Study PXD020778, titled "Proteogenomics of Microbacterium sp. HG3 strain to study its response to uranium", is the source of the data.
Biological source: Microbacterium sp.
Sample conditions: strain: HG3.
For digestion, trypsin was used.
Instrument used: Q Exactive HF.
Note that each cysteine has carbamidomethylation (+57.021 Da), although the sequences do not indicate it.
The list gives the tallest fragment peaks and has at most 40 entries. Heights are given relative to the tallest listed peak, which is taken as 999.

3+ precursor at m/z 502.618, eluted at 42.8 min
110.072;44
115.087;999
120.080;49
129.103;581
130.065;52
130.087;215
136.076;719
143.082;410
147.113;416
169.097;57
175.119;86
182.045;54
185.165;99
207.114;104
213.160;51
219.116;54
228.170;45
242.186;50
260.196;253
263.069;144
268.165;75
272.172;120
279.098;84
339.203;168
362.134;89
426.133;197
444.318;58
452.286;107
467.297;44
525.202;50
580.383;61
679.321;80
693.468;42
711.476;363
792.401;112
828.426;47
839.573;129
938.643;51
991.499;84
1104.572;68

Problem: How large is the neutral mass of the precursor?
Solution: It is 1504.832 Da, since (m/z − 1.00728) × 3 gives that value.

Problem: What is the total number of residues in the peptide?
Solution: Peptide length = 14 residues.

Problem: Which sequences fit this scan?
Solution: AAYDM[+15.9949]VKPAVAIIK
Confidence: 0.99

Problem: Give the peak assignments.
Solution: 115.087 is a_2, 136.076 is imm. Y, 129.103 is y_1-H2O, 147.113 is y_1, 143.082 is b_2, 711.476 is y_7, 260.196 is y_2, 130.087 is y_1-NH3, 426.133 is int(YDM[+15.9949]), 339.203 is int(PAVA), 263.069 is int(DM[+15.9949]), 839.573 is y_8, 452.286 is int(PAVAI), 279.098 is int(YD), 268.165 is int(PAV), 444.318 is y_4, 169.097 is int(PA), 938.643 is y_9, 525.202 is int(YDM[+15.9949]V), 242.186 is y_2-H2O, 828.426 is b_8-CH4SO, 228.170 is int(VK)

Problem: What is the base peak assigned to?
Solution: m/z 115.087 is due to a_2, that is, the first 2 residues (AA), charge 1+, minus CO.